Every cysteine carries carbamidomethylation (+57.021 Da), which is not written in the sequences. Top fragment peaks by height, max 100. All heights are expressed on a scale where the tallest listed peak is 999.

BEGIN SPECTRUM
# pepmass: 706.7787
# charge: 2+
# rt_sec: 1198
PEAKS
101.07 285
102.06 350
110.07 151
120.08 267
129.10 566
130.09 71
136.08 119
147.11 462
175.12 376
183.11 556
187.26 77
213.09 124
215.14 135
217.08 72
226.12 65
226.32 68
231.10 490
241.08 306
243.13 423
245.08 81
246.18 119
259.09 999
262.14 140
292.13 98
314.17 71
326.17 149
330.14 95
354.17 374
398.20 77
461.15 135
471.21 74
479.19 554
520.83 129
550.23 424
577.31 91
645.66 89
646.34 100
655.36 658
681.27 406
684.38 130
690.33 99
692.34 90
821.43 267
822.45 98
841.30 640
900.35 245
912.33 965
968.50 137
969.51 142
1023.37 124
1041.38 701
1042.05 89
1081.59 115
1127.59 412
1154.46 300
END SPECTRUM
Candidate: EEIEACMAGCDK, probability 99%
Molecular formula: C54H89N15O23S3; Theoretical neutral mass: 1411.5418 Da; Precursor mass error: +0.7 ppm; Share of listed intensity explained: 59%; Protein match: Xaa-Pro dipeptidase (PEPD, P12955); Observed mass: 1411.543 Da; Order not shown by the fragments: G9-C10
Peak labels: [(259.09, "b2+"), (912.33, "y8+"), (1041.38, "y9+"), (841.30, "y7+"), (129.10, "y1-H2O+"), (479.19, "y4+"), (231.10, "a2+"), (147.11, "y1+"), (550.23, "y5+"), (243.13, "EI internal"), (681.27, "y6+"), (354.17, "b3-H2O+"), (102.06, "a1+"), (241.08, "b2-H2O+"), (1154.46, "y10+"), (262.14, "y2+"), (215.14, "EI-CO internal"), (1023.37, "y9-H2O+"), (130.09, "y1-NH3+"), (314.17, "IEA internal")]

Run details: The biological source of the sample is Homo sapiens. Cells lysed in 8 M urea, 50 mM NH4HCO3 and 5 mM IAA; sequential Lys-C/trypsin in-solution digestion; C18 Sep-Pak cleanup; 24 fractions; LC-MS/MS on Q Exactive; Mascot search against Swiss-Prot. The fragmentation method was HCD.